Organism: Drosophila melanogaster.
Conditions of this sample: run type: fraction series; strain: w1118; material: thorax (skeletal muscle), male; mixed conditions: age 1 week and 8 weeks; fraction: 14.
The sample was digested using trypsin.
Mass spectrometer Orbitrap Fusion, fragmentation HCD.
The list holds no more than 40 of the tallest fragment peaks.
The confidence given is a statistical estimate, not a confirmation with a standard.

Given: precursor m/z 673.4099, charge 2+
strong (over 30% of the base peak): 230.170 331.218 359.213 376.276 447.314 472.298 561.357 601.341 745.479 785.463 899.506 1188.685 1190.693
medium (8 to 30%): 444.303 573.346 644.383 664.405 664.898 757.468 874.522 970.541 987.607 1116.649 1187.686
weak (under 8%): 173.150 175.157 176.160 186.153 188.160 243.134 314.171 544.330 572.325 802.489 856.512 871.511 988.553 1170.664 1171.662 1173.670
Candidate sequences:
1. (tmt)-ELEALNAK(tmt) (almost certain, 99%)
Matched intensity: 80%; Bonds covered: 6 of 7; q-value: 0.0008
Assigned peaks: 376.276 [y1], 447.314 [y2], 561.357 [y3], 745.479 [y5], 874.522 [y6], 987.607 [y7], 359.213 [b1], 472.298 [b2], 601.341 [b3], 785.463 [b5], 899.506 [b6], 970.541 [b7], 544.330 [y3-NH3], 856.512 [y6-H2O], 331.218 [a1], 444.303 [a2], 573.346 [a3], 757.468 [a5], 871.511 [a6], 664.405 [parent-H2O++], 664.898 [parent-NH3++], 243.134 [internal LE], 314.171 [internal LEA], 230.170 [cleaved tag]